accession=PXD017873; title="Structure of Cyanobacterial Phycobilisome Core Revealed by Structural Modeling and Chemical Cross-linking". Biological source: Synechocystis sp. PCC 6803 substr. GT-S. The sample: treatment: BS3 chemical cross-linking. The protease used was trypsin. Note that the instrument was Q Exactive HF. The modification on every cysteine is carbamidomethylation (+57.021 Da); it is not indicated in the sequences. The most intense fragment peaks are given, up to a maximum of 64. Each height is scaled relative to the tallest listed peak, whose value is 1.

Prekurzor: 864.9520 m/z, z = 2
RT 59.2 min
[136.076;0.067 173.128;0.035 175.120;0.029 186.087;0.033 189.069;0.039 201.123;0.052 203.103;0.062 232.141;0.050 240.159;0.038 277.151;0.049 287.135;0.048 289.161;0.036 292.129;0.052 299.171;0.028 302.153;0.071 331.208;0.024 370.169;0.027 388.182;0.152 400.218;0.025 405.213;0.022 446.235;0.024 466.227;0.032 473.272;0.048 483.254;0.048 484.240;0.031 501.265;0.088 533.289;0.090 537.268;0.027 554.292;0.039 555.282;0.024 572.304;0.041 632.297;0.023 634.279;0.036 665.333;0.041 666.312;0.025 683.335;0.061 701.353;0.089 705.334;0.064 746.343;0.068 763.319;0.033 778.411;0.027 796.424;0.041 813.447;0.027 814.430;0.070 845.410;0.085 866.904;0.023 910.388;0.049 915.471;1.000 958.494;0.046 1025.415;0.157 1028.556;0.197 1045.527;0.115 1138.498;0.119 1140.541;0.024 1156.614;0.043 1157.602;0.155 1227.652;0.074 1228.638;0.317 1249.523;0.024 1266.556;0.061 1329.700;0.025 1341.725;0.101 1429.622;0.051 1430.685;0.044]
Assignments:
175.120,y1 +R
232.141,y2 +G
331.208,y3 +V
533.289,y5 +AM
705.334,y7 +GD
915.471,y9 +PI
1028.556,y10 +I
1157.602,y11 +Q(+0.98)
1228.638,y12 +A
1341.725,y13 +I
203.103,b2 +TT
388.182,b4 +GQ
501.265,b5 +I
572.304,b6 +A
701.353,b7 +Q(+0.98)
814.430,b8 +I
370.169,b4-H2O
483.254,b5-H2O
484.240,b5-NH3
554.292,b6-H2O
555.282,b6-NH3
683.335,b7-H2O
796.424,b8-H2O
473.272,a5
186.087,GQ internal
287.135,TGQ internal
299.171,GQI internal
302.153,AMV internal
400.218,TGQI internal
Ranking:
1) TTGQIAQ(+0.98)IPIGDAMVGR | 99%
PTMs: deamidation on Q7; Precursor error: +1.1 ppm; Bonds covered: 11 of 16; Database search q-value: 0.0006; Protein's organism: Synechocystis sp.; Observed mass: 1727.889 Da